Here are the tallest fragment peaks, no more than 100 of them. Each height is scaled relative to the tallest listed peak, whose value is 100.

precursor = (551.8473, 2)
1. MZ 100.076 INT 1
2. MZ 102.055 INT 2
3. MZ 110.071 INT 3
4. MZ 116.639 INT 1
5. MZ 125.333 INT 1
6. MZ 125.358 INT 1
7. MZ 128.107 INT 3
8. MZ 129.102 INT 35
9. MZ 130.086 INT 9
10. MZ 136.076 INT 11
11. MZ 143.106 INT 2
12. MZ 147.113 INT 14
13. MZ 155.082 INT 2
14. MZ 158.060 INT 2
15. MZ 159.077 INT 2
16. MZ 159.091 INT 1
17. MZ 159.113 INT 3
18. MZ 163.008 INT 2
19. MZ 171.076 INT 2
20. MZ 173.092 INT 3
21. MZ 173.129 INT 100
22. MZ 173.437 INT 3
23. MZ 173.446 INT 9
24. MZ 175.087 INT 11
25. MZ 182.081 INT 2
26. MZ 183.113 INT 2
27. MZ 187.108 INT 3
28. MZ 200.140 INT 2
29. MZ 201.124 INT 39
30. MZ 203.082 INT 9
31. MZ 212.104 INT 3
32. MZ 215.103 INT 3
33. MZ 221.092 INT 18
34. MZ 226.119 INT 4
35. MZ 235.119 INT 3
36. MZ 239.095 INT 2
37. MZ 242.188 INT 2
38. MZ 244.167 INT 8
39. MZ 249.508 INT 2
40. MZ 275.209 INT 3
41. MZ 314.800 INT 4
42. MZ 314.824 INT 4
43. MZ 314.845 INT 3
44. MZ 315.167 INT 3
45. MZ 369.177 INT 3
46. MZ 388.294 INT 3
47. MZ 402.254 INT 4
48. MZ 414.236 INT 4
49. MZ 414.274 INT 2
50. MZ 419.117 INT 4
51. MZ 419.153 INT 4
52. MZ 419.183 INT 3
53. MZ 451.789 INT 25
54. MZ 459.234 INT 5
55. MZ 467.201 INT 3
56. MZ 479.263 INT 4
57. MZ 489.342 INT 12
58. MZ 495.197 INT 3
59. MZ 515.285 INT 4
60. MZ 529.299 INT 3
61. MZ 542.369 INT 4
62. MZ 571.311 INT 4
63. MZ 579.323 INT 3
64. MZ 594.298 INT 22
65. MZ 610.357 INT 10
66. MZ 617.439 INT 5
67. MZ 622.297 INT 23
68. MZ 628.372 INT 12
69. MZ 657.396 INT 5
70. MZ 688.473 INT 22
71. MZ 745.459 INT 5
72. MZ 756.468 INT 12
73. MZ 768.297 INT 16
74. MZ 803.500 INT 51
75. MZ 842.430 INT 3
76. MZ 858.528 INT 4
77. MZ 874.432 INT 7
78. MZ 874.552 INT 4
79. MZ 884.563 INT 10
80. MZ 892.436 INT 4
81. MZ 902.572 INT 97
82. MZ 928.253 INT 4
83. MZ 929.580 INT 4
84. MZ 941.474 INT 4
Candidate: TVVDAKTLKK, secure
Monoisotopic mass: 1101.6758 Da | Error: +3.9 ppm | Intensity explained: 59% | Observed mass: 1101.680 Da | Stretches of unproven order: T1-V2
Identified fragments: 129.102 is y1-H2O, 130.086 is y1-NH3, 147.113 is y1, 173.129 is a2, 183.113 is b2-H2O, 187.108 is internal VD-CO, 200.140 is internal AK, 201.124 is b2, 215.103 is internal VD, 242.188 is internal LK, 275.209 is y2, 315.167 is internal DAK, 388.294 is y3, 402.254 is y7²⁺, 414.236 is internal VDAK, 414.274 is internal AKTL, 451.789 is y8²⁺, 489.342 is y4, 617.439 is y5, 688.473 is y6, 803.500 is y7, 884.563 is y8-H2O, 902.572 is y8

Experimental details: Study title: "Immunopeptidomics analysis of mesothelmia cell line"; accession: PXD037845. The sample was sourced from Homo sapiens. Cryomilled cells lysed in IGEPAL buffer; HLA-I complexes captured with W6/32 antibody, eluted with 10% acetic acid, RP-HPLC fractionated into 48 fractions concatenated to 10; nanoLC C18 Orbitrap Fusion DDA, HCD, no enzyme. Measurement was carried out with no protease digestion. Acquisition was done on Orbitrap Fusion.